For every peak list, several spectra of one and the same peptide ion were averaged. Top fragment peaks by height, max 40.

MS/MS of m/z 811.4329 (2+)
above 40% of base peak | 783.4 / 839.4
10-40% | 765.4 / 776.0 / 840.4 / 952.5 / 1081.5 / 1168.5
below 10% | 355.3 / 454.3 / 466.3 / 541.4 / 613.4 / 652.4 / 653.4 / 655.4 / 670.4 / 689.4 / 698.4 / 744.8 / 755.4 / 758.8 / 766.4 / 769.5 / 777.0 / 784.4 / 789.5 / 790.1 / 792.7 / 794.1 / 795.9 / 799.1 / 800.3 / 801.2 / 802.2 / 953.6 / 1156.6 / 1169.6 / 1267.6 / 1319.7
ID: LIQVSELPEFYQR [0.99]
Calculated mass: 1620.8512 Da
Cleavages seen: 9 of 12
Protein's organism: Schizosaccharomyces pombe
Residues the ladder does not order: P8-E9, Q12-R13
Identified fragments: 355.3 [b3], 454.3 [b4], 466.3 [y3], 613.4 [y4], 652.4 [b6-H2O], 670.4 [b6], 698.4 [y11++], 765.4 [b7-H2O], 783.4 [b7], 784.4 [b7 iso1], 802.2 [p-H2O++], 839.4 [y6], 840.4 [y6 iso1], 952.5 [y7], 953.6 [y7 iso1], 1081.5 [y8], 1156.6 [b10], 1168.5 [y9], 1169.6 [y9 iso1], 1267.6 [y10], 1319.7 [b11]

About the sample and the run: organism=Schizosaccharomyces pombe. The fragmentation method was CID. The fragment scans are low resolution (about ±0.5 m/z).